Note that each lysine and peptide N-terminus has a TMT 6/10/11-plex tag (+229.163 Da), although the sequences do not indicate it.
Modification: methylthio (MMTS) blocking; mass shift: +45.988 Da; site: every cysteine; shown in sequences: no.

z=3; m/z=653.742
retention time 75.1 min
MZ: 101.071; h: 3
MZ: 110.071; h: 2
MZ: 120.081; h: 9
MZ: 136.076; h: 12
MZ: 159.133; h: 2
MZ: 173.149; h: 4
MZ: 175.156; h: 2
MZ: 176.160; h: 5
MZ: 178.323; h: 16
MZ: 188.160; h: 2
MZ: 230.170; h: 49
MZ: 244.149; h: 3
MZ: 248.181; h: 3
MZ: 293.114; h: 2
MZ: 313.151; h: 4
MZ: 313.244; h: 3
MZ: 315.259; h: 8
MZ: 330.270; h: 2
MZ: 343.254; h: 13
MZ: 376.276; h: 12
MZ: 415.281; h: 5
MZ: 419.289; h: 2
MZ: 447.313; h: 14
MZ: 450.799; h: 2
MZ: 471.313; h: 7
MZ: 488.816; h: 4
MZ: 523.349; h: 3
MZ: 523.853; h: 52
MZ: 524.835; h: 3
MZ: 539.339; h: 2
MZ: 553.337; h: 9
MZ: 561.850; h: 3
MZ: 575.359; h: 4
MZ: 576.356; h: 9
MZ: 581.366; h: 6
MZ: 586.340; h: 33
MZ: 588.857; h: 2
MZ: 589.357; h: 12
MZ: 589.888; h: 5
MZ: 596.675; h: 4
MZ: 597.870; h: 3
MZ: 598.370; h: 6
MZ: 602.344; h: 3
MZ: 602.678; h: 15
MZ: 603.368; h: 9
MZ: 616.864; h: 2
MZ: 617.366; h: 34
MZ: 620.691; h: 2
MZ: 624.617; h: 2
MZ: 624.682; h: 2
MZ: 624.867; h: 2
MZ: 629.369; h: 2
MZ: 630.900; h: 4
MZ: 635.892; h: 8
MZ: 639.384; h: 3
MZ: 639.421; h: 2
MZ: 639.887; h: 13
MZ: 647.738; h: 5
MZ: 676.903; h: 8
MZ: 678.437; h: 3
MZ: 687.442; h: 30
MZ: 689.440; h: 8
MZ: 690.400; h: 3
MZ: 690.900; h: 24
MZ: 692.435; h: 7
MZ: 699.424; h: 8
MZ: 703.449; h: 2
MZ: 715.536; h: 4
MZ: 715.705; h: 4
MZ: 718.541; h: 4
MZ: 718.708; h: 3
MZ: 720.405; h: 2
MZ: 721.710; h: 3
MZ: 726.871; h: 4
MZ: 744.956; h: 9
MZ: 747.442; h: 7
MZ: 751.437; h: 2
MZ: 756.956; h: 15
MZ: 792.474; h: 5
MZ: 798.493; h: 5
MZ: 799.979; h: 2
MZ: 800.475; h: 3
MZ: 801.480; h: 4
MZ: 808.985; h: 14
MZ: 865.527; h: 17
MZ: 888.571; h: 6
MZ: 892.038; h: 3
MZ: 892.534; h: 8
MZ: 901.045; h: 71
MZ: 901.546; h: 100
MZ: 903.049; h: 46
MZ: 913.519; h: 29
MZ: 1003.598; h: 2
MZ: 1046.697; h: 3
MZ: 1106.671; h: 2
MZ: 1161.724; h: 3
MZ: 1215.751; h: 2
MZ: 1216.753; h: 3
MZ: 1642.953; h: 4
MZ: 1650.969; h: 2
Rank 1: LQDLVDKLQ(deam)AK
Est. probability: 99%
Chemical formula: C80[13C]12H158N17[15N]3O25
Calculated monoisotopic mass: 1958.2021 Da
Bond coverage: 10 of 10
Observed mass: 1958.204 Da
What each peak is: 101.07 [imm. Q]; 230.17 [tag ion]; 315.26 [a1]; 343.25 [b1]; 376.28 [y1]; 447.31 [y2]; 471.31 [b2]; 523.85 [y5++]; 576.36 [y3]; 581.37 [y6++]; 586.34 [b3]; 630.90 [y7++]; 635.89 [b7++]; 647.74 [p-H2O+++]; 678.44 [y8-H2O++]; 687.44 [y8++]; 689.44 [y4]; 692.44 [b8++]; 699.42 [b4]; 744.96 [y9++]; 756.96 [b9++]; 792.47 [b10++]; 798.49 [b5]; 799.98 [y10-H2O++]; 800.48 [y10-NH3++]; 808.99 [y10++]; 913.52 [b6]; 1046.70 [y5]; 1161.72 [y6]

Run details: Source organism: Mus musculus. Conditions of this sample: strain: C57BL/6J; material: quadriceps muscle; extract: TiO2 phosphopeptide enrichment (acetyl-lysine flow-through); sex: male; mixed groups: young, aged, aged + Corylin, pooled reference. The digest was prepared with trypsin. Spectra from Orbitrap Fusion Lumos.